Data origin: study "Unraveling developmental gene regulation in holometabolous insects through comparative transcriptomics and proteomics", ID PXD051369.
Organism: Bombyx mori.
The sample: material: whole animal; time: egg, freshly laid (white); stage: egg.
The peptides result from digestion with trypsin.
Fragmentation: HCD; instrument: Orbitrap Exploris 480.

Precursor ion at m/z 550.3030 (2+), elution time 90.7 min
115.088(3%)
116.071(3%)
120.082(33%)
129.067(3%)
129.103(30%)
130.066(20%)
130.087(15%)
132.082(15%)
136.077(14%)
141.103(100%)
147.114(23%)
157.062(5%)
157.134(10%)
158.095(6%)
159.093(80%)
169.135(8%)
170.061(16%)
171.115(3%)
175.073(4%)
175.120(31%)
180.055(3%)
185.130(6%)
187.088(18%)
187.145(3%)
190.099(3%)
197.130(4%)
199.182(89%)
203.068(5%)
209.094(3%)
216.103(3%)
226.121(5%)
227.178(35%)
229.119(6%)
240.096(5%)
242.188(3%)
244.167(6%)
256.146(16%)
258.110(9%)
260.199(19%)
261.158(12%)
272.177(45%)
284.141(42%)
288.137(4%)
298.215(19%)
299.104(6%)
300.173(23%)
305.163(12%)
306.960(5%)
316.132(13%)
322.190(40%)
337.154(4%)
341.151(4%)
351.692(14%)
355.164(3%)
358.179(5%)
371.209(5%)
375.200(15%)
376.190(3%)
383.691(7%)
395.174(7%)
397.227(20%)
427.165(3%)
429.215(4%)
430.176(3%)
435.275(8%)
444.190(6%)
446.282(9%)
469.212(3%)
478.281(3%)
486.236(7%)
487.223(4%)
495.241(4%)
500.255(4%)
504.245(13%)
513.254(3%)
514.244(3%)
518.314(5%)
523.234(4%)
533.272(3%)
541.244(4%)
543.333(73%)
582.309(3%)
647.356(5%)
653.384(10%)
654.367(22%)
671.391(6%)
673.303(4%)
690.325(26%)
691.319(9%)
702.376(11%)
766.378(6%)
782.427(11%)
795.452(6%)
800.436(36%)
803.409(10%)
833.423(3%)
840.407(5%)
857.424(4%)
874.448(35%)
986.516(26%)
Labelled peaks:
129.10,y1-H2O+
130.09,y1-NH3+
147.11,y1+
159.09,imm. W
242.19,y2-H2O+
260.20,y2+
272.18,a2+
300.17,b2+
337.15,int EQP-H2O
355.16,int EQP
397.23,int PWL
429.22,b3+
444.19,int WEQ
446.28,y3+
541.24,int WEQP
543.33,y4+
654.37,y5-NH3+
671.39,y5+
782.43,y6-H2O+
800.44,y6+
840.41,b6+
986.52,y7+
Sequence: IWEQPWLK
Certainty: 0.99
Alternatives: none close
PTMs: none; Calculated mass: 1098.5862 Da; Mass error: +4.8 ppm; Share of listed intensity explained: 34%; Species: Bombyx mori; Neutral mass: 1098.591 Da; Order taken from the database: none
Apparently also in the isolation window: LIALWENNK (2+, m/z 550.81): b2+ 227.18, y2+ 261.16, b3+ 298.22, y3+ 375.20, y4+ 504.25, y5+ 690.33, y6+ 803.41, y7+ 874.45